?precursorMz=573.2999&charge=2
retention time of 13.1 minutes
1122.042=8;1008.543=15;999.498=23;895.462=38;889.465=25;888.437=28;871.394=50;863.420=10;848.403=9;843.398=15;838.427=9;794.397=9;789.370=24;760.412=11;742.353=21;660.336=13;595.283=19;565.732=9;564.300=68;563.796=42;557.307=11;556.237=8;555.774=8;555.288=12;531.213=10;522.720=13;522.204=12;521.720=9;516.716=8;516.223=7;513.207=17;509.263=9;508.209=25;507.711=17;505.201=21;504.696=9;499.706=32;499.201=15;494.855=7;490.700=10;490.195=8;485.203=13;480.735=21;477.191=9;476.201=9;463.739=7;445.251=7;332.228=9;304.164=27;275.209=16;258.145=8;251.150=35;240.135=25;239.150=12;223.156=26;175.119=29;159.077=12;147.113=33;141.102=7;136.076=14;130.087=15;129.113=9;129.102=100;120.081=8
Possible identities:
  HLTGE(+57.02)FEKK [more likely than not, 70%]
  another sequence or form [less likely, 30%]
Neutral mass: 1144.585 Da
Annotation: 120.08: imm. F; 129.10: y1-H2O; 130.09: y1-NH3; 147.11: y1; 223.16: a2; 251.15: b2; 275.21: y2; 564.30: p-H2O(2+); 595.28: b5; 742.35: b6; 794.40: y6; 843.40: a7; 871.39: b7; 895.46: y7; 999.50: b8; 1008.54: y8

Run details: The sample was taken from Homo sapiens. Sample details: strain: HEK293A; material: cell lysate immunoprecipitate; extract: S-protein agarose pull-down, SDS-PAGE gel slices, trypsin digest. Enzyme: trypsin. MS instrument: LTQ Orbitrap Elite | fragmentation: HCD.